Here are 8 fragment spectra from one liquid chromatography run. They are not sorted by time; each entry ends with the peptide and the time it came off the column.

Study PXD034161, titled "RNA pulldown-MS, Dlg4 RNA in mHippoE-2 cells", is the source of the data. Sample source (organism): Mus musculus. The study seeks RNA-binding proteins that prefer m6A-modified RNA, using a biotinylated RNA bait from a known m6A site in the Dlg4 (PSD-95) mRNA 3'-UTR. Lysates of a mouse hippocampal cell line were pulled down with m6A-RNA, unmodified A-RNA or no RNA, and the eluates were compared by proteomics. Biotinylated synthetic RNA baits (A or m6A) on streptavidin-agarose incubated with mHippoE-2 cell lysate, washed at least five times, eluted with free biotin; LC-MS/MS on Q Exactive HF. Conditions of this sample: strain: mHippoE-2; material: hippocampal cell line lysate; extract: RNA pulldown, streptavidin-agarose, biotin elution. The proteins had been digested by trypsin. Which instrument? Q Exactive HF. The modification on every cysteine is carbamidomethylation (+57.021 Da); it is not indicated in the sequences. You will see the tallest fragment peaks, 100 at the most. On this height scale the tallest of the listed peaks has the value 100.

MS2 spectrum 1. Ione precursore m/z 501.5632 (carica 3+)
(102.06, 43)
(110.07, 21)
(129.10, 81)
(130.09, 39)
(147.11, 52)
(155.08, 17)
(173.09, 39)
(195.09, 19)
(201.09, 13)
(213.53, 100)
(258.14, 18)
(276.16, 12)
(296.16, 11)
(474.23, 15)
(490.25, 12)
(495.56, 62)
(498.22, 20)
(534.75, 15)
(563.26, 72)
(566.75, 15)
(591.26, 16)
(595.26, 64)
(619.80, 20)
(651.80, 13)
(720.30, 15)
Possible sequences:
1. EAIGHM[Oxidation]KEGEEEK [99%]
Peak assignments: 129.10 y1-H2O+, 563.26 y10-CH4SO++, 595.26 y10++, 495.56 p-H2O+++, 147.11 y1+, 102.06 a1+, 130.09 y1-NH3+, 173.09 a2+, 110.07 immonium H, 619.80 y11-CH4SO++, 498.22 y8++, 195.09 internal GH, 258.14 y2-H2O+, 591.26 y5+, 720.30 y6+, 566.75 y9++, 534.75 y9-CH4SO++, 201.09 b2+, 651.80 y11++, 276.16 y2+, 490.25 b5-H2O+, 296.16 b3-H2O+
RT: 21.8 min

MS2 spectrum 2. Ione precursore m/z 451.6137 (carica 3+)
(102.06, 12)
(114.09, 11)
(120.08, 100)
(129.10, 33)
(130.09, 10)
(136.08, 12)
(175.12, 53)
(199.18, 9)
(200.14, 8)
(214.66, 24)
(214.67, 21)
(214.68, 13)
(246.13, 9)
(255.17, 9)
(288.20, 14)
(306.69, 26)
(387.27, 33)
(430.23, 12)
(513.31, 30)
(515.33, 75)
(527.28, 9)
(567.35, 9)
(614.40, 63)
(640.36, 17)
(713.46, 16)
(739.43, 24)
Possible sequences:
1. TAKEPIVVQVLR [99%]
Peak assignments: 515.33 y4+, 614.40 y5+, 175.12 y1+, 387.27 y3+, 739.43 b7+, 640.36 b6+, 713.46 y6+, 288.20 y2+, 430.23 b4+, 102.06 immonium E, 527.28 b5+, 200.14 internal AK
RT: 58.1 min

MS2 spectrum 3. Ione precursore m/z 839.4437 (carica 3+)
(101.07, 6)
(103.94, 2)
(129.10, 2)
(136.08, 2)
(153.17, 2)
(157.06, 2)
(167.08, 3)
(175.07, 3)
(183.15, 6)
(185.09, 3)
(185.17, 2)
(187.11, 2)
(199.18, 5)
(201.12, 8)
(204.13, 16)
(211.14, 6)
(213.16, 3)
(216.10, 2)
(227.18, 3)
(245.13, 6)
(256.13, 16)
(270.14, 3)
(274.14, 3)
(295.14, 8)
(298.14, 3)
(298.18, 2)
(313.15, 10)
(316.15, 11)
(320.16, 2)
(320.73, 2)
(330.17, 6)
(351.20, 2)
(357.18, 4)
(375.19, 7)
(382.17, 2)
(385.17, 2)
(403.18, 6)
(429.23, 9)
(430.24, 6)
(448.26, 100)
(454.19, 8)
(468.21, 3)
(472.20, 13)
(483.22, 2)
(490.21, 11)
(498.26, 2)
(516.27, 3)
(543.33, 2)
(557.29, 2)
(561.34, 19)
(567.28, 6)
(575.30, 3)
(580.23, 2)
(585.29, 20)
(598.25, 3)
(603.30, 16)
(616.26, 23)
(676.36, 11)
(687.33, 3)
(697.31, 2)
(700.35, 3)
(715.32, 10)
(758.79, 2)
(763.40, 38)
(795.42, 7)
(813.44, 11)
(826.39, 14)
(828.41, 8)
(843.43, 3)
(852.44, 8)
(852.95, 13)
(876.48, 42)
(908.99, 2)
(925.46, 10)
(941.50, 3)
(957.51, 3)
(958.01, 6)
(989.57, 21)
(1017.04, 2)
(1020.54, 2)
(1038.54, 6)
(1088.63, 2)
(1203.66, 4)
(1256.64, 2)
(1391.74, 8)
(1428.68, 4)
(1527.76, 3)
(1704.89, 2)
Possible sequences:
1. SSVTDLPLPSQSTDVIISDIPFGK [99%]
Peak assignments: 448.26 y4+, 876.48 y8+, 763.40 y7+, 616.26 internal PSQSTD, 989.57 y9+, 585.29 b6-H2O+, 561.34 y5+, 603.30 b6+, 204.13 y2+, 256.13 b3-H2O+, 472.20 b5-H2O+, 852.95 y16++ M+1, 813.44 b8+, 676.36 y6+, 316.15 internal VTD, 490.21 b5+, 313.15 internal PSQ, 429.23 internal VTDL, 295.14 internal PSQ-H2O, 852.44 y16++, 201.12 internal VT, 1391.74 y13+, 795.42 b8-H2O+, 375.19 b4+, 330.17 internal TDL, 430.24 y4-H2O+, 403.18 internal SVTD, 245.13 internal PF, 958.01 y18++ M+1, 211.14 internal LP, 183.15 internal LP-CO, 101.07 immonium Q, 199.18 internal II-CO, 1428.68 b14+, 1203.66 y11+, 357.18 b4-H2O+, 700.35 b7+, 1527.76 b15+, 274.14 b3+, 227.18 internal II, 843.43 y16-H2O++, 298.14 internal VTD-H2O, 575.30 a6+, 957.51 y18++, 175.07 b2+, 167.08 internal PS-H2O, 213.16 internal VI, 185.09 internal PS, 351.20 y3+, 1088.63 y10+, 187.11 y2-NH3+, 129.10 y1-H2O+, 298.18 internal LPS, 908.99 y17++, 185.17 internal VI-CO, 157.06 b2-H2O+, 216.10 internal SQ
RT: 96.0 min

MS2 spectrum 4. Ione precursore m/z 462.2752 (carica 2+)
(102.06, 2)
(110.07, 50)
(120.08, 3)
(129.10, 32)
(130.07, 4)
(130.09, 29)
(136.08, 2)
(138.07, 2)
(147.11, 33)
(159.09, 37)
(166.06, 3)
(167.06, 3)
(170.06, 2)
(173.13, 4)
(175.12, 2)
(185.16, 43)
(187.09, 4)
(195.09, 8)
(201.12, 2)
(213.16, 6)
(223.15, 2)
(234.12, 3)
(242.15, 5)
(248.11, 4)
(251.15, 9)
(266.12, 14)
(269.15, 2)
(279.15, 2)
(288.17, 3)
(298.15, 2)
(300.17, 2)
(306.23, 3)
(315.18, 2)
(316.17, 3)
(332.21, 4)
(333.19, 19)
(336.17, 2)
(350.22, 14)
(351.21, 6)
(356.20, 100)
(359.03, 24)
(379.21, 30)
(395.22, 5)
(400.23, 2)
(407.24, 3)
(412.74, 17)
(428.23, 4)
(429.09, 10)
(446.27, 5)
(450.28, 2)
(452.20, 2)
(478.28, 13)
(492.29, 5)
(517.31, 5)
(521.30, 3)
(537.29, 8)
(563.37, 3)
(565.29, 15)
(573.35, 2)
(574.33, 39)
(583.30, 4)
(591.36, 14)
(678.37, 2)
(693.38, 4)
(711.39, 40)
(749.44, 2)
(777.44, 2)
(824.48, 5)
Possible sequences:
1. VLHGALWK [99%]
Peak assignments: 356.20 y6++, 110.07 immonium H, 185.16 a2+, 711.39 y6+, 574.33 y5+, 159.09 immonium W, 147.11 y1+, 129.10 y1-H2O+, 379.21 internal LHGA, 130.09 y1-NH3+, 333.19 y2+, 412.74 y7++, 350.22 b3+, 591.36 b6+, 266.12 internal HGA, 478.28 b5+, 251.15 internal LH, 195.09 internal HG, 213.16 b2+, 446.27 y3+, 242.15 internal GAL, 517.31 y4+, 824.48 y7+, 428.23 internal GALW, 332.21 b3-H2O+, 563.37 a6+, 407.24 b4+, 316.17 y2-NH3+, 315.18 y2-H2O+, 450.28 a5+, 223.15 internal LH-CO, 749.44 a7+, 300.17 internal LW, 573.35 b6-H2O+, 777.44 b7+
RT: 41.6 min

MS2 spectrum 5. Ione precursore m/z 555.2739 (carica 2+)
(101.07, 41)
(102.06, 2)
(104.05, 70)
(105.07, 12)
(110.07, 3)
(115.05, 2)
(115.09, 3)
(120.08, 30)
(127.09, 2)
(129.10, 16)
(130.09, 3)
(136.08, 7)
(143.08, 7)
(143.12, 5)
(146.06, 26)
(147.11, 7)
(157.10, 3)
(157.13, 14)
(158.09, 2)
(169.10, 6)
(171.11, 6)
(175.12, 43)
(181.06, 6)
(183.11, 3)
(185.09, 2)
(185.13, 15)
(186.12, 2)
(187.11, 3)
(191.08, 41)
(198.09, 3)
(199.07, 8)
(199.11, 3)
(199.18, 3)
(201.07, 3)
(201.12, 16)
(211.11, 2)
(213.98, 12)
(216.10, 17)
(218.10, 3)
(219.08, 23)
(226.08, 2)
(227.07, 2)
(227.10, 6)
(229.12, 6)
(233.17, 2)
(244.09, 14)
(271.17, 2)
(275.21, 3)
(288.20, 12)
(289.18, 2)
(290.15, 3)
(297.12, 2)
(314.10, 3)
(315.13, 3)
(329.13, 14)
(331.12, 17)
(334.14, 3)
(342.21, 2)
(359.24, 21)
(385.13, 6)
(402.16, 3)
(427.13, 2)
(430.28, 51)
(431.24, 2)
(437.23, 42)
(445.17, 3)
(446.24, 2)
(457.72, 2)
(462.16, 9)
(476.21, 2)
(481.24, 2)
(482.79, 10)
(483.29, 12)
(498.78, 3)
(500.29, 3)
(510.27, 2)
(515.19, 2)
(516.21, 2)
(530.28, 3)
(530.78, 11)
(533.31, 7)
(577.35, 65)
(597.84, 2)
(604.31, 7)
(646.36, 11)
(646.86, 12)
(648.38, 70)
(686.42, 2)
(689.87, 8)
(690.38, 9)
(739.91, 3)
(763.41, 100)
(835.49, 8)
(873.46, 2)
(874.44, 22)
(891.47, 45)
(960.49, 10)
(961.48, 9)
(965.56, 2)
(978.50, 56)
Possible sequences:
1. MSQDAFAAIR [99%]
Peak assignments: 763.41 y7+, 648.38 y6+, 104.05 immonium M, 577.35 y5+, 978.50 y9+, 430.28 y4+, 891.47 y8+, 175.12 y1+, 437.23 y8-H2O++, 101.07 immonium Q, 191.08 a2+, 120.08 immonium F, 219.08 b2+, 874.44 y8-NH3+, 359.24 y3+, 331.12 internal SQD, 216.10 internal SQ, 185.13 internal AI, 157.13 internal AI-CO, 244.09 internal QD, 329.13 b3-H2O+, 288.20 y2+, 960.49 y9-H2O+, 462.16 b4+, 961.48 y9-NH3+, 143.08 internal AA, 315.13 internal QDA, 334.14 internal DAF, 115.09 internal AA-CO, 290.15 internal AFA, 198.09 internal SQ-H2O, 201.07 b2-H2O+, 402.16 internal SQDA, 481.24 y9-NH3++, 289.18 y5++, 446.24 y8++, 271.17 y2-NH3+, 342.21 y3-NH3+, 873.46 y8-H2O+, 158.09 y1-NH3+, 515.19 b5-H2O+
RT: 51.0 min

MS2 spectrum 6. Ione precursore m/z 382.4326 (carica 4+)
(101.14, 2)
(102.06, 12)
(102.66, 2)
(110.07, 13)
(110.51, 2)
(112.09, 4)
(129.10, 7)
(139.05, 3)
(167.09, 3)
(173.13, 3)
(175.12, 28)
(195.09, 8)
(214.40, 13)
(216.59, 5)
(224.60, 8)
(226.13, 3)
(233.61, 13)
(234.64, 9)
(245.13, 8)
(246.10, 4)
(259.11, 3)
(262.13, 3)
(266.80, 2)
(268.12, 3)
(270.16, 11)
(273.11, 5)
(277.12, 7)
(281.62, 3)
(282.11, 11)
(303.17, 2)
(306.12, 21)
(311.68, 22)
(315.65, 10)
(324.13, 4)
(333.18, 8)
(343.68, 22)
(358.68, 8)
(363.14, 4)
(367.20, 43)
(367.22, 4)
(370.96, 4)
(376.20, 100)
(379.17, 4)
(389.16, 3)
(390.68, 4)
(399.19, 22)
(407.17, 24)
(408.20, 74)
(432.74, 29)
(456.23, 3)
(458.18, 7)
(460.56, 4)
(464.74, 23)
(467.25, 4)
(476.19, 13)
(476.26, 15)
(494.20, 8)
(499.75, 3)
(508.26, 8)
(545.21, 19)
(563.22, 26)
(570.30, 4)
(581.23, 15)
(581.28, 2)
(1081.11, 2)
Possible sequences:
1. EGHTSSLEM[Oxidation]AHRR [99%]
Peak assignments: 376.20 y6-CH4SO++, 408.20 y6++, 432.74 y7-CH4SO++, 175.12 y1+, 407.17 b4-H2O+, 464.74 y7++, 399.19 y6-H2O++, 343.68 y5++, 311.68 y5-CH4SO++, 306.12 b3-H2O+, 581.23 b6-H2O+, 476.26 y8-CH4SO++, 110.07 immonium H, 102.06 a1+, 270.16 y4++, 234.64 y3++, 494.20 b5-H2O+, 508.26 y8++, 324.13 b3+, 112.09 immonium R-NH3, 456.23 y7-NH3++, 499.75 y8-NH3++, 226.13 y3-NH3++
RT: 21.9 min

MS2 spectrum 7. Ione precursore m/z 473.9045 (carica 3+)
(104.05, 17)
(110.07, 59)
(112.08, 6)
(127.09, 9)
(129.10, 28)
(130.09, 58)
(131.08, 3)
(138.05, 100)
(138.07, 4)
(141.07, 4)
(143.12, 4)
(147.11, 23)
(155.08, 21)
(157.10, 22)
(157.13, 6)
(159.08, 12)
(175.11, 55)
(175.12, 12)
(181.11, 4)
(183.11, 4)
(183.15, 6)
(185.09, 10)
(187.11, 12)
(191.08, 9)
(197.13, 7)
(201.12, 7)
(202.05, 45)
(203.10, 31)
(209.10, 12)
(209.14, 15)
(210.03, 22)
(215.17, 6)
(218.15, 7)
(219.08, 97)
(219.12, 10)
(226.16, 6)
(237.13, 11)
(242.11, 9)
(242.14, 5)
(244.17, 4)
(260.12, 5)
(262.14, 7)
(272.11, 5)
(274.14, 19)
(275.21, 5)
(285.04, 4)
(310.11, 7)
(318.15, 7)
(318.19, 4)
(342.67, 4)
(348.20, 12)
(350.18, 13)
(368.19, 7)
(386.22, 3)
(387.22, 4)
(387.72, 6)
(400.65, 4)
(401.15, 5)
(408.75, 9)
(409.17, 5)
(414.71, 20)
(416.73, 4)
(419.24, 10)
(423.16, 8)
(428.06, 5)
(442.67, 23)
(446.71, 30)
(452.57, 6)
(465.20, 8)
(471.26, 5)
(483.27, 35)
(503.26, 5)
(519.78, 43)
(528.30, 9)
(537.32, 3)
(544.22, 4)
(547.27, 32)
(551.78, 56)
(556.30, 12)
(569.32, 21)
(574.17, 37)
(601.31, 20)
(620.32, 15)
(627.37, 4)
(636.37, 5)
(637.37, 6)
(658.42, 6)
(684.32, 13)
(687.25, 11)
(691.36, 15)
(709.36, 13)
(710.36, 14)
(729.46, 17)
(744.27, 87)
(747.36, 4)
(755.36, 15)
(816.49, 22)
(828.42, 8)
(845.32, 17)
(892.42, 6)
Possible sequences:
1. AM[Oxidation]VPLHAHPAGM[Oxidation]R [99%]
Peak assignments: 219.08 b2+, 110.07 immonium H, 551.78 y10++, 519.78 y10-CH4SO++, 483.27 y5-CH4SO+, 547.27 y5+, 446.71 y8++, 155.08 b2-CH4SO+, 569.32 y11-CH4SO++, 414.71 y8-CH4SO++, 601.31 y11++, 274.14 y5++, 104.05 immonium M, 620.32 y6-CH4SO+, 755.36 y7+, 691.36 y7-CH4SO+, 684.32 y6+, 348.20 internal PLH, 556.30 internal PLHAH, 175.12 y1+, 419.24 internal PLHA, 191.08 a2+, 828.42 y8-CH4SO+, 318.15 b3+, 368.19 y10+++, 892.42 y8+, 452.57 p-CH4SO+++, 471.26 y9-CH4SO++, 242.14 y5-CH4SO++, 503.26 y9++, 342.67 y6++, 386.22 y4-CH4SO+
RT: 28.4 min

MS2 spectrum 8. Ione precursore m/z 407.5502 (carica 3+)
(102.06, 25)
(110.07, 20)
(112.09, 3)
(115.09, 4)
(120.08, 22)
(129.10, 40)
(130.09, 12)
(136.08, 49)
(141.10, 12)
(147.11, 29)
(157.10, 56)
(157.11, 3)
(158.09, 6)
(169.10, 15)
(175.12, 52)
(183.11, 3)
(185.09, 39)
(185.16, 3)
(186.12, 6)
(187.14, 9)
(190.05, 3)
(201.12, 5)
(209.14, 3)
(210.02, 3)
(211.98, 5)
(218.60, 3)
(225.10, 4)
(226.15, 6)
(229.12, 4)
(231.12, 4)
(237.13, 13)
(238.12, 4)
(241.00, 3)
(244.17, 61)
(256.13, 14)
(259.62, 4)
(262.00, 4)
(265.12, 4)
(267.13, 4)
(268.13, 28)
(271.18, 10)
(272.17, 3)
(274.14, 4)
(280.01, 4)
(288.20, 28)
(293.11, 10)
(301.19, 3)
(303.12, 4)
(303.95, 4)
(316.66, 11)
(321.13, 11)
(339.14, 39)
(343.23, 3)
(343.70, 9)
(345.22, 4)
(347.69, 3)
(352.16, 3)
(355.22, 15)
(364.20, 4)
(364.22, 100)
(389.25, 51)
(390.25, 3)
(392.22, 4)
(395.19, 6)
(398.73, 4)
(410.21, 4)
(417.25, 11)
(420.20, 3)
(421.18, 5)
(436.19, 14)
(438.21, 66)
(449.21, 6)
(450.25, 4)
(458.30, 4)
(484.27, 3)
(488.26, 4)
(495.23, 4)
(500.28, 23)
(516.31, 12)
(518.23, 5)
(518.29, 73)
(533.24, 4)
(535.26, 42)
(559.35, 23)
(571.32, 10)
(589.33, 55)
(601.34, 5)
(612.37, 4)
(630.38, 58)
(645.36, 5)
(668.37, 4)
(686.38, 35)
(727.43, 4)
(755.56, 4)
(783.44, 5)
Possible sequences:
1. NSHVPPAETIR [99%]
Peak assignments: 518.29 y4+, 438.21 b4+, 589.33 y5+, 175.12 y1+, 389.25 y3+, 535.26 b5+, 339.14 b3+, 686.38 y6+, 268.13 b5++, 288.20 y2+, 102.06 immonium E, 500.28 y4-H2O+, 110.07 immonium H, 169.10 internal PA, 237.13 internal HV, 141.10 internal PA-CO, 316.66 b6++, 321.13 b3-H2O+, 571.32 y5-H2O+, 271.18 y2-NH3+, 343.70 y6++, 186.12 y3-H2O++, 158.09 y1-NH3+, 395.19 internal PPAE, 783.44 y7+, 421.18 b4-NH3+, 518.23 b5-NH3+, 392.22 y7++, 410.21 a4+, 225.10 internal SH, 259.62 b5-NH3++, 668.37 y6-H2O+, 420.20 b4-H2O+, 209.14 internal HV-CO, 112.09 immonium R-NH3, 157.11 y1-H2O+
RT: 31.3 min